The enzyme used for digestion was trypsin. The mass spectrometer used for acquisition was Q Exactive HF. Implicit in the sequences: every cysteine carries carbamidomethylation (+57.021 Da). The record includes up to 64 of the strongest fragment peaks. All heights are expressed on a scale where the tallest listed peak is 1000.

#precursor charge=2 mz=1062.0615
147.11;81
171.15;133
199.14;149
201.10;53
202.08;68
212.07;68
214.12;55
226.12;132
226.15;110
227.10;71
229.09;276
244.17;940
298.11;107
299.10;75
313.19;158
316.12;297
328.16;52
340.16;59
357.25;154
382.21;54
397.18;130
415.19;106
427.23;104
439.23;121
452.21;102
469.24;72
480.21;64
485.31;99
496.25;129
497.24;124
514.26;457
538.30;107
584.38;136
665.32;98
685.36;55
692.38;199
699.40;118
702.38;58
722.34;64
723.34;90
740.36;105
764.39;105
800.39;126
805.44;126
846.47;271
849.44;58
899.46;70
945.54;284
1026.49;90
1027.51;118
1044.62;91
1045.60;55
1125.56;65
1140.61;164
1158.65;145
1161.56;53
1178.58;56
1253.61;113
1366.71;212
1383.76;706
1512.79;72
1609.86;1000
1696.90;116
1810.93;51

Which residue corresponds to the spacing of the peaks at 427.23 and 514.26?
The residue matching the gap of 87.03 is serine (S), residue mass 87.03.

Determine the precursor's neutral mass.
Subtract 1.00728 from the m/z and multiply the result by 2: 2122.108 Da.

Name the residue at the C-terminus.
K, lysine.

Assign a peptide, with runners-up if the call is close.
VVNNSPQ[Deamidated]PQNVVFDVQIPK
Conf.: 99%

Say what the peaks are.
y(1) 147.11
y(2) 244.17
y(3) 357.25
y(4) 485.31
y(5) 584.38
y(6) 699.40
y(7) 846.47
y(8) 945.54
y(10) 1158.65
y(12) 1383.76
y(12)++ 692.38
y(13) 1512.79
y(14) 1609.86
y(14)++ 805.44
y(15) 1696.90
y(16) 1810.93
b(2) 199.14
b(3) 313.19
b(4) 427.23
b(5) 514.26
b(7) 740.36
b(11) 1178.58
y(2)-H2O 226.15
b(5)-H2O 496.25
b(5)-NH3 497.24
b(7)-H2O 722.34
b(7)-NH3 723.34
b(11)-NH3 1161.56
a(2) 171.15
int NN-CO 201.10
int NS 202.08
int VN 214.12
int PQ 226.12
int PQ[Deamidated] 227.10
int NN 229.09
int NNS-H2O 298.11
int NNS 316.12
int VNN 328.16
int PQN 340.16
int VNNS 415.19
int PQNV 439.23
int PQ[Deamidated]PQ 452.21
int PQNVV 538.30
int PQ[Deamidated]PQNV 665.32

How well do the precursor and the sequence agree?
Calc. m/z 1062.0602, error +1.2 ppm.

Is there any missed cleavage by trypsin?
Zero missed sites.